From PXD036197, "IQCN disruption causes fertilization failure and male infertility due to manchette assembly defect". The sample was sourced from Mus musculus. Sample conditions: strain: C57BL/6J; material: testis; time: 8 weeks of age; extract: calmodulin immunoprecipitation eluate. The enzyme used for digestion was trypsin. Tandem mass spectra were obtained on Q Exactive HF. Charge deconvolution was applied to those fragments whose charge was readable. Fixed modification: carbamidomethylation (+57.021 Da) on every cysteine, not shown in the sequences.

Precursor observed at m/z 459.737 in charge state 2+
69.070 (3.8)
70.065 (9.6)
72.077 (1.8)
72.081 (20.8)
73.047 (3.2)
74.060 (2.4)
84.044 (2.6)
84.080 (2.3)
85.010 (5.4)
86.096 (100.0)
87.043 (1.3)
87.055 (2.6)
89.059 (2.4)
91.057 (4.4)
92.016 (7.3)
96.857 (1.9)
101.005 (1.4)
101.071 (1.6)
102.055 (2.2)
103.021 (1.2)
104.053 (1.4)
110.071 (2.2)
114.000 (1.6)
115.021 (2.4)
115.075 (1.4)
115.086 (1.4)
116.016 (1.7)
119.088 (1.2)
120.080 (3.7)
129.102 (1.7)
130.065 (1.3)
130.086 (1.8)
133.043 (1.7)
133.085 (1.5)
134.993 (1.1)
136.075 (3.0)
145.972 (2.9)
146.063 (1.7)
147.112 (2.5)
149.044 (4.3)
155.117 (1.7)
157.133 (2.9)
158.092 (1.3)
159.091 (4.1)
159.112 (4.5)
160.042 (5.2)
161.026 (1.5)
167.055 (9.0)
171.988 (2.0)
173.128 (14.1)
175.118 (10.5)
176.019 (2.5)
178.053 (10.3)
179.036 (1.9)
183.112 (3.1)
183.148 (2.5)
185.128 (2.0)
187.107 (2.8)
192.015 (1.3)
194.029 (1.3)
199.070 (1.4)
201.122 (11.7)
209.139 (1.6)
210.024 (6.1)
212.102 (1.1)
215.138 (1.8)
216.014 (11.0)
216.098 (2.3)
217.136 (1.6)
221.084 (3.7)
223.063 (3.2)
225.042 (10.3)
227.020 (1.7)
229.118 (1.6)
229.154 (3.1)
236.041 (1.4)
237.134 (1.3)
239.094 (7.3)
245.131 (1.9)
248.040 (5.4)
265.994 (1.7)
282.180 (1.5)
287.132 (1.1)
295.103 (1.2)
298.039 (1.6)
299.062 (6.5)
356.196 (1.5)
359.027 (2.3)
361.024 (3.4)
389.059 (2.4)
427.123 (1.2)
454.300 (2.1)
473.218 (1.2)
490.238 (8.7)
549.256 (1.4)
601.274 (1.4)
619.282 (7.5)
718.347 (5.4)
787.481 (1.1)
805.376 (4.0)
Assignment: ISVEWER
Probability correct: 98%
Modified residues: none; Molecular formula: C41H63N11O13; Cleavages seen: 5 of 6; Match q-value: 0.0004; Cleavage: one end was not made by the enzyme
Fragment ions: 86.096 L/I immonium, 72.081 V immonium, 173.128 a2, 201.122 b2, 175.118 y1, 490.238 y3, 619.282 y4, 718.347 y5, 159.112 SV-28 internal, 159.091 W immonium, 805.376 y6, 183.112 b2-18, 187.107 SV internal, 84.044 E-18 immonium, 102.055 E immonium, 229.118 VE internal, 282.180 b3-18, 601.274 y4-18, 158.092 y1-17, 287.132 y2-17